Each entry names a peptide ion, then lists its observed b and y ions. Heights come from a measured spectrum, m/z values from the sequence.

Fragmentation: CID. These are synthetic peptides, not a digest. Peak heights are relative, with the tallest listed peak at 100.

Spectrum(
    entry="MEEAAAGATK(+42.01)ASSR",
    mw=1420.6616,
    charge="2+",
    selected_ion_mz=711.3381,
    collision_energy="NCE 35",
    mz=[261.090, 262.151, 349.183, 381.709, 390.133, 420.220, 461.170, 532.207, 581.297, 590.326, 603.244, 645.818, 660.266, 691.373, 731.303, 762.410, 819.432, 832.351, 890.469, 961.506, 1002.456, 1032.543, 1073.493, 1160.525, 1161.586, 1247.557],
    intensity=[6.00, 9.00, 18.99, 1.00, 9.00, 32.01, 10.00, 16.00, 6.00, 22.00, 39.99, 1.00, 12.00, 40.99, 18.99, 18.99, 100.00, 14.00, 58.98, 23.00, 18.99, 11.00, 21.00, 13.00, 11.00, 3.00],
    assignment=["b2", "y2", "y3", "y7^2", "b3", "y4", "b4", "b5", "y12^2", "y5", "b6", "y13^2", "b7", "y6", "b8", "y7", "y8", "b9", "y9", "y10", "b10", "y11", "b11", "b12", "y12", "b13"]
)

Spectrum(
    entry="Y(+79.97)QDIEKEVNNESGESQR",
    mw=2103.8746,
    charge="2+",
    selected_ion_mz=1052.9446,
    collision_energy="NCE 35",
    mz=[372.096, 390.210, 453.699, 487.122, 519.252, 576.274, 600.207, 624.776, 657.274, 663.306, 688.824, 729.249, 753.345, 792.348, 793.822, 809.887, 857.344, 858.343, 867.400, 906.391, 931.430, 986.387, 1020.434, 1085.455, 1119.503, 1199.498, 1248.545, 1313.541, 1376.640, 1442.583, 1505.683, 1529.616, 1586.637, 1618.767, 1715.680, 1733.794, 1930.770],
    intensity=[23.00, 25.00, 2.00, 21.00, 5.00, 26.00, 10.00, 1.00, 1.00, 62.99, 20.00, 18.99, 9.00, 33.01, 11.00, 87.01, 7.00, 21.00, 56.98, 45.00, 2.00, 27.00, 100.00, 32.01, 72.02, 20.00, 77.98, 13.00, 54.98, 16.00, 34.01, 6.00, 1.00, 6.00, 18.01, 4.00, 6.00],
    assignment=["b2", "y3", "y8^2", "b3", "y4", "y5", "b4", "y11^2", "b10^2", "y6", "y12^2", "b5", "y13^2", "y7", "b13^2", "y14^2", "b6", "b14^2", "y15^2", "y8", "y16^2", "b7", "y9", "b8", "y10", "b9", "y11", "b10", "y12", "b11", "y13", "b12", "b13", "y14", "b14", "y15", "b16"]
)

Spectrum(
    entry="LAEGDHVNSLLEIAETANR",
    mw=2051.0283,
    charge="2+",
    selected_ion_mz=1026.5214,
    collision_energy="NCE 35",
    mz=[360.199, 371.193, 461.247, 462.215, 486.219, 508.772, 518.757, 565.314, 590.289, 608.830, 623.278, 639.820, 661.326, 696.362, 715.386, 722.347, 731.880, 774.410, 783.915, 796.402, 836.390, 841.429, 846.926, 869.940, 882.444, 903.453, 923.422, 934.461, 939.466, 969.979, 1016.537, 1036.506, 1129.621, 1149.590, 1216.653, 1278.632, 1330.696, 1391.717, 1429.765, 1462.754, 1566.823, 1591.796, 1681.850, 1692.844, 1763.881, 1877.924],
    intensity=[3.75, 2.50, 30.00, 8.75, 3.75, 3.75, 2.50, 3.75, 20.00, 2.50, 31.25, 3.75, 70.02, 3.75, 3.75, 46.24, 2.50, 57.52, 45.00, 2.50, 22.50, 5.00, 3.75, 23.75, 5.00, 62.50, 10.00, 6.25, 7.50, 12.50, 43.75, 8.75, 26.25, 27.49, 39.99, 33.74, 100.00, 41.26, 31.25, 15.00, 10.00, 13.75, 1.25, 3.75, 1.25, 5.00],
    assignment=["y3", "b4", "y4", "b9^2", "b5", "y9^2", "b10^2", "y10^2", "y5", "y11^2", "b6", "b12^2", "y6", "b13^2", "y13^2", "b7", "b14^2", "y7", "y14^2", "b15^2", "b8", "y15^2", "b16^2", "y16^2", "b17^2", "y8", "b9", "y17^2", "b18^2", "y18^2", "y9", "b10", "y10", "b11", "y11", "b12", "y12", "b13", "y13", "b14", "y14", "b15", "y15", "b16", "b17", "b18"]
)

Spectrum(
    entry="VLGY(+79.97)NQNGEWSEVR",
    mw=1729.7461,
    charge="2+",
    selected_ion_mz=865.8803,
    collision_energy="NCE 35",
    mz=[270.181, 274.187, 403.230, 431.706, 490.262, 513.211, 552.757, 609.779, 627.254, 676.341, 731.293, 755.312, 759.804, 805.384, 816.346, 862.405, 926.377, 976.448, 1055.419, 1104.507, 1218.550, 1241.499, 1328.531, 1457.573, 1461.579, 1518.601, 1556.642],
    intensity=[5.00, 18.99, 20.00, 3.00, 56.01, 25.00, 4.00, 10.00, 22.00, 100.00, 16.00, 22.00, 74.02, 18.99, 42.99, 2.00, 7.00, 54.98, 24.00, 28.00, 34.01, 17.00, 9.00, 9.00, 6.00, 18.01, 14.00],
    assignment=["b3", "y2", "y3", "y7^2", "y4", "b4", "y9^2", "y10^2", "b5", "y5", "y11^2", "b6", "y12^2", "y6", "y13^2", "y7", "b8", "y8", "b9", "y9", "y10", "b10", "b11", "b12", "y11", "y12", "b13"]
)

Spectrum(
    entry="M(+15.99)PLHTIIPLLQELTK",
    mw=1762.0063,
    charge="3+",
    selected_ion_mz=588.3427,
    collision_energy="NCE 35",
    mz=[248.160, 355.189, 366.219, 411.731, 460.257, 471.287, 490.287, 516.799, 527.829, 573.341, 618.346, 701.892, 709.370, 731.430, 758.434, 759.966, 808.958, 822.454, 844.514, 941.567, 1032.591, 1054.651],
    intensity=[2.00, 6.00, 1.00, 20.00, 8.00, 100.00, 2.00, 6.00, 7.00, 6.00, 7.00, 3.00, 16.00, 10.00, 6.00, 1.00, 6.00, 37.01, 3.00, 31.01, 2.00, 1.00],
    assignment=["y2", "b6^2", "y6^2", "b7^2", "b8^2", "y8^2", "y4", "b9^2", "y9^2", "b10^2", "y5", "b12^2", "b6", "y6", "b13^2", "y13^2", "b14^2", "b7", "y7", "y8", "b9", "y9"]
)

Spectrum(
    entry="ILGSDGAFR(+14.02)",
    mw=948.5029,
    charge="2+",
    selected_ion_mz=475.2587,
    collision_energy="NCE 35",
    mz=[189.135, 227.175, 284.197, 336.203, 362.175, 371.229, 407.240, 418.717, 464.262, 486.256, 543.277, 579.289, 614.314, 666.321, 723.342, 836.426],
    intensity=[3.00, 24.00, 2.00, 2.00, 1.00, 2.00, 1.00, 12.00, 7.00, 3.00, 1.00, 7.00, 1.00, 5.00, 100.00, 5.00],
    assignment=["y1", "b2", "b3", "y2", "y7^2", "b4", "y3", "y8^2", "y4", "b5", "b6", "y5", "b7", "y6", "y7", "y8"]
)

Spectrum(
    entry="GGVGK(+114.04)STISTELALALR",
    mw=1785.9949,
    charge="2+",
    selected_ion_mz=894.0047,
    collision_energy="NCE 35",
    mz=[271.140, 288.203, 359.240, 443.771, 472.324, 487.287, 513.278, 543.361, 543.830, 566.286, 600.310, 637.869, 656.445, 658.346, 701.358, 714.888, 750.407, 758.938, 785.488, 787.449, 806.949, 814.442, 836.983, 865.494, 886.536, 901.474, 973.568, 1002.521, 1086.652, 1131.564, 1187.699, 1244.648, 1274.731, 1315.685, 1428.769, 1499.806, 1516.869, 1573.891, 1612.891],
    intensity=[1.00, 8.00, 21.00, 1.00, 20.00, 1.00, 37.01, 25.00, 8.00, 2.00, 21.00, 2.00, 20.00, 2.00, 13.00, 3.00, 1.00, 15.00, 18.01, 28.00, 2.00, 54.00, 25.00, 13.00, 18.99, 2.00, 100.00, 6.00, 31.01, 7.00, 40.99, 12.00, 77.00, 13.00, 20.00, 7.00, 1.00, 1.00, 9.00],
    assignment=["b4", "y2", "y3", "y8^2", "y4", "y9^2", "b5", "y5", "y10^2", "b11^2", "b6", "y12^2", "y6", "b13^2", "b7", "b14^2", "b15^2", "y13^2", "y7", "y14^2", "b16^2", "b8", "y15^2", "y16^2", "y8", "b9", "y9", "b10", "y10", "b11", "y11", "b12", "y12", "b13", "b14", "b15", "y13", "y14", "b16"]
)